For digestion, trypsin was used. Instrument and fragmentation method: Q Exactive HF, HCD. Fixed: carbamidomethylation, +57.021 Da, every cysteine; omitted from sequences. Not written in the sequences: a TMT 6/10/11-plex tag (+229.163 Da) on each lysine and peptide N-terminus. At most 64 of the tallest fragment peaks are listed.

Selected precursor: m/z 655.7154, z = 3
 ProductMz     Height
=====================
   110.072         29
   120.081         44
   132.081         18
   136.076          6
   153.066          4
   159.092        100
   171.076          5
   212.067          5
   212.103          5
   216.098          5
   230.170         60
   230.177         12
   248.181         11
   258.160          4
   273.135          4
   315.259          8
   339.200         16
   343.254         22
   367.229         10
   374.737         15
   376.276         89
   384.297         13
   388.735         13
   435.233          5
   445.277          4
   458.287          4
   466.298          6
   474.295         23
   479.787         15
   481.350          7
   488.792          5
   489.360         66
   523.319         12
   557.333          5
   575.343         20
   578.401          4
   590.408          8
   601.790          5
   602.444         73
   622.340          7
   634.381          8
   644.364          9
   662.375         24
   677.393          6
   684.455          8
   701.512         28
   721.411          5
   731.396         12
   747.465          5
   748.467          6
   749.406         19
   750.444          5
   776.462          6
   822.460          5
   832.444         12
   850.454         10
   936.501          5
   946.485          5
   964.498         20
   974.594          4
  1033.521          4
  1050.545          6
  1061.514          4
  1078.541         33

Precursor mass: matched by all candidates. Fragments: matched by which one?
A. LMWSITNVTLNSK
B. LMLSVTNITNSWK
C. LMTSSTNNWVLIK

It's C: LMTSSTNNWVLIK.

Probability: 0.99
Peaks accounted for:
159.09  immonium W
376.28  y1
602.44  y3
489.36  y2
230.17  intact tag
1078.54  b8
701.51  y4
662.38  b4
474.30  b2
343.25  b1
964.50  b7
575.34  b3
749.41  b5
731.40  b5-H2O
832.44  b6-H2O
850.45  b6
644.36  b4-H2O
634.38  a4
315.26  a1
1050.55  a8
557.33  b3-H2O
216.10  int. TN
822.46  a6
936.50  a7
721.41  a5
946.49  b7-H2O
1061.51  b8-NH3